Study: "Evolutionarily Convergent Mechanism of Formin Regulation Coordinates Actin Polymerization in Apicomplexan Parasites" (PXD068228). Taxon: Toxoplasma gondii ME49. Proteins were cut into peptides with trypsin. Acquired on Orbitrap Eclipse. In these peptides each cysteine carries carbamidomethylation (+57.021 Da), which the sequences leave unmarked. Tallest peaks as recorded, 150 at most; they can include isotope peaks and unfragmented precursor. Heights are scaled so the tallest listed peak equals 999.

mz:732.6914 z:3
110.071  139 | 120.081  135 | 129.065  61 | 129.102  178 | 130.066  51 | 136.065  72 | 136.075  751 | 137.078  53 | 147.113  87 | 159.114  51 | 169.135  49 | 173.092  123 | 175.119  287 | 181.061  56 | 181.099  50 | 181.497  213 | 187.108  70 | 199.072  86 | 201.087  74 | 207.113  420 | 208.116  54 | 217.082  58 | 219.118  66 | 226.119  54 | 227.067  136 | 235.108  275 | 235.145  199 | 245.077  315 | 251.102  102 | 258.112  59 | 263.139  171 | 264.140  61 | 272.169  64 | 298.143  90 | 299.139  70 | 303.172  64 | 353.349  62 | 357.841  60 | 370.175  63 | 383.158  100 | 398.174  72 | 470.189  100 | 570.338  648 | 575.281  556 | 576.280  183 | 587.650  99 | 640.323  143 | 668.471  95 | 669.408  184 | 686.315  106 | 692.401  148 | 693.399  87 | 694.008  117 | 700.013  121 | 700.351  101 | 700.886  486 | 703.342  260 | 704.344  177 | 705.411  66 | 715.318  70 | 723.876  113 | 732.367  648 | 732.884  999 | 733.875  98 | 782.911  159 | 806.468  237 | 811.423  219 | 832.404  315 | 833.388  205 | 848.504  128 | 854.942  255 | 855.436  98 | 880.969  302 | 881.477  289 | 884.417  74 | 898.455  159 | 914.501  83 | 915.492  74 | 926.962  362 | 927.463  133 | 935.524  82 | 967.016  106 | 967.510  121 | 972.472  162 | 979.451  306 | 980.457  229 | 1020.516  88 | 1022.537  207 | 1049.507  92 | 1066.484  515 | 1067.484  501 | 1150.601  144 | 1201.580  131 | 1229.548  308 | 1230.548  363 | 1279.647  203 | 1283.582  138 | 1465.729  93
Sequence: EDVGSSGVSVEQSEHVPVAGAR - 0.99
Elemental formula: C90H146N28O36; Calculated mass: 2195.0455 Da; Cleavages seen: 15 of 21; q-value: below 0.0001; Observed mass: 2195.052 Da
Peak identities: {"110.071": "immonium H", "175.119": "y1", "217.082": "a2", "227.067": "b2-H2O", "245.077": "b2", "383.158": "b4-H2O", "470.189": "b5-H2O", "570.338": "y6", "640.323": "y12 2+", "669.408": "y7", "782.911": "y15 2+", "806.468": "y8", "811.423": "y16 2+", "854.942": "y17 2+", "855.436": "y17 2+ isotope", "898.455": "y18 2+", "926.962": "y19 2+", "927.463": "y19 2+ isotope", "935.524": "y9", "1022.537": "y10", "1150.601": "y11", "1279.647": "y12", "1465.729": "y14"}